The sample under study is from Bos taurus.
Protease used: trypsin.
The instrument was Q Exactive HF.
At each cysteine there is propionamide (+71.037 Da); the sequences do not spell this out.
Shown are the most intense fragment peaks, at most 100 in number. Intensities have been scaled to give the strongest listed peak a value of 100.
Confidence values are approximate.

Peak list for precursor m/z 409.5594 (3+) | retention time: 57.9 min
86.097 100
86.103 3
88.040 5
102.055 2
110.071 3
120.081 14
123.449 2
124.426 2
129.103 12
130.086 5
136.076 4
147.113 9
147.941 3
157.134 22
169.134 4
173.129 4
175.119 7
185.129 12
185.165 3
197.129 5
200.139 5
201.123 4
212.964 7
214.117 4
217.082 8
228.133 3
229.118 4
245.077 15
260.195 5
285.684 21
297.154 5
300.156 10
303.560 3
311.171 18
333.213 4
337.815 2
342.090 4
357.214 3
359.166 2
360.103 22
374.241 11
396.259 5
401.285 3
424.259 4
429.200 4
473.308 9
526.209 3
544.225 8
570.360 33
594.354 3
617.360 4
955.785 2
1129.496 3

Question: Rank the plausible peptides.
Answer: ALDEDLPVNIK, secure

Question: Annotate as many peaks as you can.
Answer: imm L/I at 86.10 | imm D at 88.04 | imm E at 102.06 | y1-H2O at 129.10 | y1-NH3 at 130.09 | y1 at 147.11 | a2 at 157.13 | internal-PV-CO at 169.13 | b2 at 185.13 | internal-PV at 197.13 | internal-NI-CO at 200.14 | internal-LD-CO at 201.12 | internal-VN at 214.12 | internal-DE-CO at 217.08 | internal-NI at 228.13 | internal-LD at 229.12 | internal-DE at 245.08 | y2 at 260.20 | y5++ at 285.68 | b3 at 300.16 | internal-PVN at 311.17 | internal-DED-H2O at 342.09 | y3-NH3 at 357.21 | internal-DED at 360.10 | y3 at 374.24 | b4 at 429.20 | y4 at 473.31 | b5-H2O at 526.21 | b5 at 544.23 | y5 at 570.36